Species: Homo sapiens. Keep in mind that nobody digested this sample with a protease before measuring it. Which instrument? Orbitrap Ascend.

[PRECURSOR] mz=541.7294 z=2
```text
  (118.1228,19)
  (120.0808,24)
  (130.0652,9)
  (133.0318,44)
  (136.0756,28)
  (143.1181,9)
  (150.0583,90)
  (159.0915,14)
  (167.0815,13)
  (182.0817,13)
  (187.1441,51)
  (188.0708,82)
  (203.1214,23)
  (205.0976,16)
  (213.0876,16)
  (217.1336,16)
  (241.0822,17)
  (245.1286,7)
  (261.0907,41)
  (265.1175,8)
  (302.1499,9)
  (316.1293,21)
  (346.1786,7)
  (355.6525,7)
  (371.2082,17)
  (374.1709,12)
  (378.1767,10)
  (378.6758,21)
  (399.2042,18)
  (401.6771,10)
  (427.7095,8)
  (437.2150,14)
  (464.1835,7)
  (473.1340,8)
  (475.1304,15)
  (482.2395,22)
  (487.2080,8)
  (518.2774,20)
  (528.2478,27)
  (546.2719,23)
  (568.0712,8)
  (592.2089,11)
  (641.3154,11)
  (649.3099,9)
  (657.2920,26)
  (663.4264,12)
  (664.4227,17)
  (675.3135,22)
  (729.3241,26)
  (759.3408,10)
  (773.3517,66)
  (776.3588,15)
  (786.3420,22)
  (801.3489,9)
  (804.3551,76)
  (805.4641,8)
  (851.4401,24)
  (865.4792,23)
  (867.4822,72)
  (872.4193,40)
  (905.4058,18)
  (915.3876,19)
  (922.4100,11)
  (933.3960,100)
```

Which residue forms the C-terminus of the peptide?
Methionine, M.

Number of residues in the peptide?
Its length is 9 residues.

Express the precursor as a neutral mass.
Multiplying (m/z − 1.00728) by 2 gives a neutral mass of 1081.444 Da.

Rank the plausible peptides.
{"FPGPFEEEM": 0.95}

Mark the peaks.
imm F (120.0808); y1 (150.0583); a2 (217.1336); b2 (245.1286); y2-H2O (261.0907); b3 (302.1499); a4 (371.2082); PFE internal (374.1709); b4 (399.2042); a5 (518.2774); PGPFE internal (528.2478); b5 (546.2719); PGPFEE internal (657.2920); b6 (675.3135); a7 (776.3588); b7-H2O (786.3420); b7 (804.3551); a8 (905.4058); b8-H2O (915.3876); b8 (933.3960)

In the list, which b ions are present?
b2, b3, b4, b5, b6, b7 and b8.

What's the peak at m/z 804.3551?
The ion at m/z 804.3551 is b7, corresponding to the first 7 residues (FPGPFEE), charge 1+.

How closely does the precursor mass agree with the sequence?
Expected m/z 541.7286; deviation +1.5 ppm.

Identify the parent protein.
Acid ceramidase (ASAH1, Q13510), residues 108 to 116.